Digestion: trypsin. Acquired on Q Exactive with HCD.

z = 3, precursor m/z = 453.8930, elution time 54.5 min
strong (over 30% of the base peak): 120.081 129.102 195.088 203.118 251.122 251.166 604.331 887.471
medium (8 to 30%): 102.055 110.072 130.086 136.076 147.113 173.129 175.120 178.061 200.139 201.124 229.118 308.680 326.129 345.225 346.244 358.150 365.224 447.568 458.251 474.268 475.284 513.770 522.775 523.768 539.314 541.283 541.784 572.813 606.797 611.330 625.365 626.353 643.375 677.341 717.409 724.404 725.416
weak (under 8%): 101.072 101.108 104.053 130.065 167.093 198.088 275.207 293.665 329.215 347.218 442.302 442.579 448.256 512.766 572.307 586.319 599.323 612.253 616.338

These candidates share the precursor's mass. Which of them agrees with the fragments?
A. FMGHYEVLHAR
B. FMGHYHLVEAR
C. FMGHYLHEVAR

Answer: C
The counts of b and y ions that match are 6 for A, 7 for B and 9 for C.

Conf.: 99%
Labelled peaks: 102.055 is immonium E, 104.053 is immonium M, 110.072 is immonium H, 120.081 is immonium F, 136.076 is immonium Y, 175.120 is y1, 251.122 is a2, 326.129 is int(MGH), 345.225 is y3, 358.150 is int(GHY), 474.268 is y4, 512.766 is y8^2, 541.283 is y9^2, 541.784 is y9^2 13C, 606.797 is y10^2, 611.330 is y5, 724.404 is y6, 887.471 is y7